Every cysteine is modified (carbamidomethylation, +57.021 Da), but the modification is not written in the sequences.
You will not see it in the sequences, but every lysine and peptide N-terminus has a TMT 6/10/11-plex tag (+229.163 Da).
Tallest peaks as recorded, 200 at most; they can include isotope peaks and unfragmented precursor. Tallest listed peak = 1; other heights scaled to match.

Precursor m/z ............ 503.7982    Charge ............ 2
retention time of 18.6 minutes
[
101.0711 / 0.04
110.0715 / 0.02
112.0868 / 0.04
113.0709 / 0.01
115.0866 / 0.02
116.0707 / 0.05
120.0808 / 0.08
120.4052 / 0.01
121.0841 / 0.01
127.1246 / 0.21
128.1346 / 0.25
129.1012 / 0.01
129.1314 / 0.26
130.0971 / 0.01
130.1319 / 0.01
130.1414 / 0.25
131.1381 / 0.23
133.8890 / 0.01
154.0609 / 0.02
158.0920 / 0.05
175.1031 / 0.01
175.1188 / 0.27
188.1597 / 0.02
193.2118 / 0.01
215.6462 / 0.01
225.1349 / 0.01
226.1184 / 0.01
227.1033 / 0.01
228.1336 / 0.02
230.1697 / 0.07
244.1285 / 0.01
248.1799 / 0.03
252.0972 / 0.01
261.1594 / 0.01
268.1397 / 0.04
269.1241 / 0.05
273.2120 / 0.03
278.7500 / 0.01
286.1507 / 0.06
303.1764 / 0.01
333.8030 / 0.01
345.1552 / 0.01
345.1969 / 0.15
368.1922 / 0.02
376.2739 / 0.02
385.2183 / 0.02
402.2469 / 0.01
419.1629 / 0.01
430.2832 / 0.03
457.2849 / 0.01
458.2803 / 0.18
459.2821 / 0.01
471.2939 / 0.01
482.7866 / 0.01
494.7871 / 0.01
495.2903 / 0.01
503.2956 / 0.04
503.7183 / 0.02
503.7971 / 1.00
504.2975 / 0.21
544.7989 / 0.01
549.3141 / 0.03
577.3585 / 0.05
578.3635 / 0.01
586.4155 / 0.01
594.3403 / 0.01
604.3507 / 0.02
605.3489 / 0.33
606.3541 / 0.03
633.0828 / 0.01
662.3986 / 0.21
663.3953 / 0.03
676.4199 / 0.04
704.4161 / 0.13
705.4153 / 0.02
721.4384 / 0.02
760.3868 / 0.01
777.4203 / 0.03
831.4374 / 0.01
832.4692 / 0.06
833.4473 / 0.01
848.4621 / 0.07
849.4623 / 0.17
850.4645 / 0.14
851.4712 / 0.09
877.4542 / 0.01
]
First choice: DIFVGAR
Reliability: 0.98
Share of listed intensity explained: 78%
Bond coverage: 5 of 6
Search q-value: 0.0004
Peak assignments: 112.0868 -> imm(R-NH3); 120.0808 -> imm(F); 121.0841 -> imm(F) isotope; 127.1246 -> tag reporter; 128.1346 -> tag reporter; 129.1314 -> tag reporter; 130.1319 -> tag reporter; 130.1414 -> tag reporter; 131.1381 -> tag reporter; 158.0920 -> y(1)-NH3; 175.1188 -> y(1); 228.1336 -> internal VGA; 230.1697 -> cleaved tag; 261.1594 -> internal IF; 286.1507 -> y(3)-NH3; 303.1764 -> y(3); 345.1969 -> b(1); 385.2183 -> y(4)-NH3; 402.2469 -> y(4); 430.2832 -> a(2); 458.2803 -> b(2); 459.2821 -> b(2) isotope; 494.7871 -> precursor-H2O++; 495.2903 -> precursor-H2O++ isotope; 503.7971 -> precursor++; 504.2975 -> precursor++ isotope; 549.3141 -> y(5); 577.3585 -> a(3); 578.3635 -> a(3) isotope; 605.3489 -> b(3); 606.3541 -> b(3) isotope; 662.3986 -> y(6); 676.4199 -> a(4); 704.4161 -> b(4); 705.4153 -> b(4) isotope; 832.4692 -> b(6)

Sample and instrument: The sample was taken from Gallus gallus. Sample conditions: strain: specific-pathogen-free chicken; material: bursa of Fabricius; fraction: 5. The digestion used trypsin. Spectra from Q Exactive Plus, fragmentation method HCD.